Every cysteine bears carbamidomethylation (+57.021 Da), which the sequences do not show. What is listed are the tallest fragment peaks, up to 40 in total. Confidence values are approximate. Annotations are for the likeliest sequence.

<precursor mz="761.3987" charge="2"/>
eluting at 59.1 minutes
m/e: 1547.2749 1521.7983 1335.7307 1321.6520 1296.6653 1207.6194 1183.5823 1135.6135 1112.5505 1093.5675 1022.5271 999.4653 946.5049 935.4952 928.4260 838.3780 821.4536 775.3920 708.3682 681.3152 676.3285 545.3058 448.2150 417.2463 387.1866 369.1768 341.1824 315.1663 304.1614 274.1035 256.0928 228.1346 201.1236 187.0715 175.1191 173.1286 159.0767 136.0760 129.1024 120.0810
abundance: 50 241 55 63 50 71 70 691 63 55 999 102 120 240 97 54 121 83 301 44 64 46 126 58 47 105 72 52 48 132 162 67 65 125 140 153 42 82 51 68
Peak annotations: y1 +R = 175.12, y2 +E = 304.16, y3 +I = 417.25, y4 +Q = 545.31, y5 +Y = 708.37, y6 +I = 821.45, y7 +N = 935.50, y8 +S = 1022.53, y9 +I = 1135.61, y11 +SI = 1335.73, b2 +GE = 187.07, b3 +S = 274.10, b4 +I = 387.19, b3-H2O = 256.09, b4-H2O = 369.18, a2 = 159.08, parent = 1521.80, internal SI-CO = 173.13, internal SI = 201.12, internal NI = 228.13, internal ISN = 315.17, immonium Y = 136.08
Assignment: GESIISNIYQIER
Estimated confidence: 99%
Next best: n/a
Modified residues: none; Molecular formula: C66H108N18O23; Calculated monoisotopic mass: 1520.7835 Da; Share of listed intensity explained: 75%; Bonds covered: 11 of 12; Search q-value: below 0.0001; Protein match: UDP-N-acetylglucosamine 1-carboxyvinyltransferase (murA, A0A0B7GSU2); Protein positions: 393-405; Observed mass: 1520.783 Da; Order not fixed by the main ion series: G1-E2

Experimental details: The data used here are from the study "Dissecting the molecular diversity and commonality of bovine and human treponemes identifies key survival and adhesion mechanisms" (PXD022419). The sample: organism: Treponema phagedenis; material: cell pellet. The sample was digested using trypsin. Spectra from Q Exactive.